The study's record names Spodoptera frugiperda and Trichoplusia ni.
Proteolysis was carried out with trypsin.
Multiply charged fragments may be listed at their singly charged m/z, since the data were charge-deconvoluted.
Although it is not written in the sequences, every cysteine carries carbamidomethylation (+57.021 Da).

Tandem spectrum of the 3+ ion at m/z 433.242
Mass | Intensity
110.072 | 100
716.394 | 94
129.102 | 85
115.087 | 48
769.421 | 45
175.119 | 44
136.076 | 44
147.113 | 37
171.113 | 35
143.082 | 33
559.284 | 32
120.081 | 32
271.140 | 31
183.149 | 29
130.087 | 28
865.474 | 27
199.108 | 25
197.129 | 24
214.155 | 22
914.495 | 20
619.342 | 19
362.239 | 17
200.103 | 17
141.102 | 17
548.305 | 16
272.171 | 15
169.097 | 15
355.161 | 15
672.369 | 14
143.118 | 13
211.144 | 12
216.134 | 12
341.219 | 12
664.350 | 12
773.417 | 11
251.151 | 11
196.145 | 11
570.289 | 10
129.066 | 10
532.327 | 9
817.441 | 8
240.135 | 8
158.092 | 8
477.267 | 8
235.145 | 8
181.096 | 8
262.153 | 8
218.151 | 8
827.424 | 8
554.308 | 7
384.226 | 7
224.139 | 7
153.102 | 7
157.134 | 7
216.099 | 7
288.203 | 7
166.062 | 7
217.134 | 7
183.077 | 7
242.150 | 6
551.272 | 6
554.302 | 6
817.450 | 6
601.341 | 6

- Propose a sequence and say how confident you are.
  AAQLPTPAADSKK
How sure: 99%

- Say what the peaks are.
  115.087 is a2, 129.102 is y1-H2O, 130.087 is y1-NH3, 143.082 is b2, 147.113 is y1, 240.135 is int(PAA), 271.140 is b3, 355.161 is int(PAAD), 362.239 is y3, 384.226 is b4, 477.267 is y4, 548.305 is y5, 570.289 is int(PAADSK), 619.342 is y6, 716.394 is y7, 817.441 is y8, 914.495 is y9

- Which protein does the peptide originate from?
  Lysine--tRNA ligase (LOC118273186, A0A9R0DRR1, Spodoptera frugiperda), residues 50 to 62.

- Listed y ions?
  y1, y3, y4, y5, y6, y7, y8 and y9.